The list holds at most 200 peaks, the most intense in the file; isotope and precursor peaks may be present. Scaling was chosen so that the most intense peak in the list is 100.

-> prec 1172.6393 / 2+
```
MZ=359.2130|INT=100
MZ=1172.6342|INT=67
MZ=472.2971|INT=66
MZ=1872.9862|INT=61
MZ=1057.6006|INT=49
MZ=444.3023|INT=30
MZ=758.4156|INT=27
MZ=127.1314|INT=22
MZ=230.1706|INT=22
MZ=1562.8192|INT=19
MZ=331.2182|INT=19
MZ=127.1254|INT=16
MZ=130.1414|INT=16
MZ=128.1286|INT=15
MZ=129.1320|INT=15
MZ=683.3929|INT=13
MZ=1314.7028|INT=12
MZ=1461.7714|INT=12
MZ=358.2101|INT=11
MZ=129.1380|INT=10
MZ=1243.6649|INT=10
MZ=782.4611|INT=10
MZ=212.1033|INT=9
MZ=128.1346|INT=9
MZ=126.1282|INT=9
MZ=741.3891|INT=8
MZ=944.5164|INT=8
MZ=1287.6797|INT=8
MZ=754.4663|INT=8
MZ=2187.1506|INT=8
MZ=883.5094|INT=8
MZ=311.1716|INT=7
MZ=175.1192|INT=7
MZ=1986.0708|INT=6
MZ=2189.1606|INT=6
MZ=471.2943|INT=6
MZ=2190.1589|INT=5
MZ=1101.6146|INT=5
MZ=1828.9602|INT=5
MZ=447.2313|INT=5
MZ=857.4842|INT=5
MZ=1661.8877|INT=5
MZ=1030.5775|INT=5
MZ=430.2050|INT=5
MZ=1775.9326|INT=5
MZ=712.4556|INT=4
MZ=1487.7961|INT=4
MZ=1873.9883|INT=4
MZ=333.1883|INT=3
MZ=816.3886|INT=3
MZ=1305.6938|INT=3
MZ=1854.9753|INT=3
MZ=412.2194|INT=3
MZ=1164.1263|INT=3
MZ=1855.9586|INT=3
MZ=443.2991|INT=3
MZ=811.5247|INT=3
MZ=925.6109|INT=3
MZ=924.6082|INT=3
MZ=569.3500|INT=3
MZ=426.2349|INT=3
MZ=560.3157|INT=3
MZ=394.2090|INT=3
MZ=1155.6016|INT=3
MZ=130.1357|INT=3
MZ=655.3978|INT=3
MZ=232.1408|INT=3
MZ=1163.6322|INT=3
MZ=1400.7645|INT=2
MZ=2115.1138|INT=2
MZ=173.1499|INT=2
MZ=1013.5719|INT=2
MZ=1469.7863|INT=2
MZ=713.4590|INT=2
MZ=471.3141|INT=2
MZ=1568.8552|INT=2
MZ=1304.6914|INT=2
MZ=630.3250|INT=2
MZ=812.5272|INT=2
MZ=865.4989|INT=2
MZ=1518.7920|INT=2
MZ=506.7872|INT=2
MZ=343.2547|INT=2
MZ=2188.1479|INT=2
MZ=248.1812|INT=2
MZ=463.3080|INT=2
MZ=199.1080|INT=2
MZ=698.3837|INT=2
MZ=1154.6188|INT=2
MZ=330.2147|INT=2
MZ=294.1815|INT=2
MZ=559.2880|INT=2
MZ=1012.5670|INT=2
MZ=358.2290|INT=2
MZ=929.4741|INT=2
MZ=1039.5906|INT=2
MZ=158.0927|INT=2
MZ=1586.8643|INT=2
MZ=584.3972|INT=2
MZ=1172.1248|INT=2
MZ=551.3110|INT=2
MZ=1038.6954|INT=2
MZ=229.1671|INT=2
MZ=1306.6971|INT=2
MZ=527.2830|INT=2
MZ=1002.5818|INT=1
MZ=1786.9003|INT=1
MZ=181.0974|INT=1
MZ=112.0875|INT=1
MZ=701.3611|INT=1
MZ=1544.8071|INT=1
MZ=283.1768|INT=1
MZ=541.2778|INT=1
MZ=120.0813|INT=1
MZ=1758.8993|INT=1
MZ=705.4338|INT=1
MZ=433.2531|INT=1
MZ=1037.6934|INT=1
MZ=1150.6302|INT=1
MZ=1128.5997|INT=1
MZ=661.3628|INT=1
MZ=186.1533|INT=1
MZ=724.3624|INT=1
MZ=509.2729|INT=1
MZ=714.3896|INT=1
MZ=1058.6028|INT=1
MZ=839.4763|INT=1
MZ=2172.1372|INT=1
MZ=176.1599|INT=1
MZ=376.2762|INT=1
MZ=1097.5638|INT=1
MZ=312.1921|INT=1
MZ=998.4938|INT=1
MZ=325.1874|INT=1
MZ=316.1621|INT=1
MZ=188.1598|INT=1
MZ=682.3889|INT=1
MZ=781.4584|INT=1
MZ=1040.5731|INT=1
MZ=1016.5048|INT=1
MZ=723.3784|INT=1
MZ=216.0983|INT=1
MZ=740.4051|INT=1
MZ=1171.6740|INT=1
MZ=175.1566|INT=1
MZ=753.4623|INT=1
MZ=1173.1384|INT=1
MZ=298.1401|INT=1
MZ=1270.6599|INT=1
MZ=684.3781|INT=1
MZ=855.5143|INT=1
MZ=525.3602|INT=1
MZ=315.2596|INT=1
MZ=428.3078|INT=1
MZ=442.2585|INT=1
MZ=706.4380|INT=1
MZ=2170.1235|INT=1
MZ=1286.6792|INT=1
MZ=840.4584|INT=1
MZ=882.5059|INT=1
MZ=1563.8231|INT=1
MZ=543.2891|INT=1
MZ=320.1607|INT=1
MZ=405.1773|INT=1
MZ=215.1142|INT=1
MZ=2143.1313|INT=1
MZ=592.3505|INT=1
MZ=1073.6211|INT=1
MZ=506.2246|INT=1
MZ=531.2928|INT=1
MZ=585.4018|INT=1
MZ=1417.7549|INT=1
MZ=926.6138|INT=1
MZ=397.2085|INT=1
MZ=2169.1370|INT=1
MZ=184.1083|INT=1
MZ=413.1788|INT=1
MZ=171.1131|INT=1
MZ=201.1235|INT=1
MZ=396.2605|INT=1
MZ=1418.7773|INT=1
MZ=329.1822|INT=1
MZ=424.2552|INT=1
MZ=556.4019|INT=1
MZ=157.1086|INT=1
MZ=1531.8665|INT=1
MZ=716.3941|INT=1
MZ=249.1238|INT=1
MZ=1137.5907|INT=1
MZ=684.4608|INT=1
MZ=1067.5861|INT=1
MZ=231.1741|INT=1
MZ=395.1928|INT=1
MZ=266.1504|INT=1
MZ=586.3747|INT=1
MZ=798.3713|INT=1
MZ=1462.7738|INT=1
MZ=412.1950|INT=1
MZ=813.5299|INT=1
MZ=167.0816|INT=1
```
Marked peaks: 175.12: y1 +R; 232.14: y2 +G; 333.19: y3 +T; 447.23: y4 +N; 560.32: y5 +I; 661.36: y6 +T; 758.42: y7 +P; 857.48: y8 +V; 944.52: y9 +S; 1057.60: y10 +L; 1243.66: y12 +AD; 1314.70: y13 +A; 1461.77: y14 +F; 1562.82: y15 +T; 1661.89: y16 +V; 1775.93: y17 +N; 1872.99: y18 +P; 1986.07: y19 +I; 359.21: b1 +(tmt)-E; 472.30: b2 +I; 569.35: b3 +P; 683.39: b4 +N; 782.46: b5 +V; 883.51: b6 +T; 1030.58: b7 +F; 1101.61: b8 +A; 1287.68: b10 +AD; 1400.76: b11 +L; 1487.80: b12 +S; 1586.86: b13 +V; 157.11: y1-H2O; 158.09: y1-NH3; 215.11: y2-NH3; 316.16: y3-NH3; 430.21: y4-NH3; 543.29: y5-NH3; 740.41: y7-H2O; 741.39: y7-NH3; 839.48: y8-H2O; 840.46: y8-NH3; 1039.59: y10-H2O; 1040.57: y10-NH3; 1155.60: y11-NH3; 1544.81: y15-H2O; 1758.90: y17-NH3; 1854.98: y18-H2O; 865.50: b6-H2O; 1012.57: b7-H2O; 1270.66: b10-NH3; 1469.79: b12-H2O; 1568.86: b13-H2O; 331.22: a1; 444.30: a2; 655.40: a4; 754.47: a5; 855.51: a6; 1002.58: a7; 1073.62: a8; 1163.63: p-H2O 2+; 1172.63: p 2+; 171.11: internal PT-CO; 181.10: internal PT-H2O; 184.11: internal PN-CO; 199.11: internal PT; 201.12: internal VT; 212.10: internal PN; 216.10: internal NT; 249.12: internal TF; 294.18: internal PTI-H2O; 311.17: internal PNV; 312.19: internal PTI; 320.16: internal TFA; 325.19: internal IPN; 329.18: internal TIN; 405.18: internal FAAD; 412.22: internal PNVT; 424.26: internal IPNV; 426.23: internal PTIN; 527.28: internal PTINT; 559.29: internal PNVTF; 630.33: internal PNVTFA; 112.09: Imm-R-NH3; 120.08: Imm-F; 230.17: intact tag; 126.13: reporter; 127.13: reporter; 127.13: reporter; 128.13: reporter; 128.13: reporter; 129.13: reporter; 129.14: reporter; 130.14: reporter; 130.14: reporter; 231.17: intact tag M+1; 1058.60: y10 M+1; 1164.13: p-H2O 2+ M+1; 1173.14: p 2+ M+1; 1462.77: y14 M+1; 1563.82: y15 M+1; 1873.99: y18 M+1
Candidate: (tmt)-EIPNVTFAADLSVPTINTGR
Probability: 0.99
Mods: a TMT 6/10/11-plex tag on the N-terminus
Formula: C101[13C]4H171N26[15N]O33
Calculated mass: 2343.2637 Da
Explained intensity: 82%
Bond coverage: 18 of 19
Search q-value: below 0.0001
Protein's organism: Synechococcus elongatus
Observed mass: 2343.264 Da
Stretches of unproven order: A9-D10
Probable second peptide in the scan: (tmt)-LQLQVLLPTATGGDIESK(tmt), 2+, precursor 1171.20. Ions: 376.28: y1; 463.31: y2; 471.31: b2; 584.40: b3; 592.35: y3; 705.43: y4; 712.46: b4; 811.52: b5; 924.61: b6; 1037.69: b7; 1304.69: y11

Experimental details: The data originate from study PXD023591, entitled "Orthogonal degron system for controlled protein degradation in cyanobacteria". Sample: Synechococcus elongatus PCC 7942 = FACHB-805. Protease for the digest: trypsin.